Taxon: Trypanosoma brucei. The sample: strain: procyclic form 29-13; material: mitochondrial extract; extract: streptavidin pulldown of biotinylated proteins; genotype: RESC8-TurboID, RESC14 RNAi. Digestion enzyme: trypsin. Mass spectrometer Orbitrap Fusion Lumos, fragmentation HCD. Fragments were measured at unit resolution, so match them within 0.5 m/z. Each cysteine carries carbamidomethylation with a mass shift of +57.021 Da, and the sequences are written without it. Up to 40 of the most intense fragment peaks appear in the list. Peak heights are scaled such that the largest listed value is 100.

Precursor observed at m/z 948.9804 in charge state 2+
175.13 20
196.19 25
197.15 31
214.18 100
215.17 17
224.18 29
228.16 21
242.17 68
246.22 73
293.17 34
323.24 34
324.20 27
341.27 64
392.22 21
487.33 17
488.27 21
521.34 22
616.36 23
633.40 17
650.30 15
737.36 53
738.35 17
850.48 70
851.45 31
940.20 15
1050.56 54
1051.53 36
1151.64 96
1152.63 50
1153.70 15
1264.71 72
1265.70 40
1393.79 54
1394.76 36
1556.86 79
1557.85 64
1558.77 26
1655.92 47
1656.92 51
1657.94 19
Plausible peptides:
#1 QIVYELTTVLSECDAR: 99%
Formula: C81H133N21O29S
Calculated monoisotopic mass: 1895.9299 Da
Precursor mass error: +8.6 ppm
Matched intensity: 85%
Bonds covered: 12 of 15
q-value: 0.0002
Protein: Uncharacterized protein (Tb09.160.3050, Q38F97)
Fragment ions: 175.13 is y1; 246.22 is y2; 521.34 is y4; 650.30 is y5; 737.36 is y6; 850.48 is y7; 1050.56 is y9; 1151.64 is y10; 1264.71 is y11; 1393.79 is y12; 1556.86 is y13; 1655.92 is y14; 242.17 is b2; 341.27 is b3; 633.40 is b5; 228.16 is y2-18; 224.18 is b2-18; 323.24 is b3-18; 487.33 is b4-17; 616.36 is b5-17; 214.18 is a2; 940.20 is precursor-18^2; 738.35 is y6 isotope; 851.45 is y7 isotope; 1051.53 is y9 isotope; 1152.63 is y10 isotope; 1265.70 is y11 isotope; 1394.76 is y12 isotope; 1557.85 is y13 isotope; 1656.92 is y14 isotope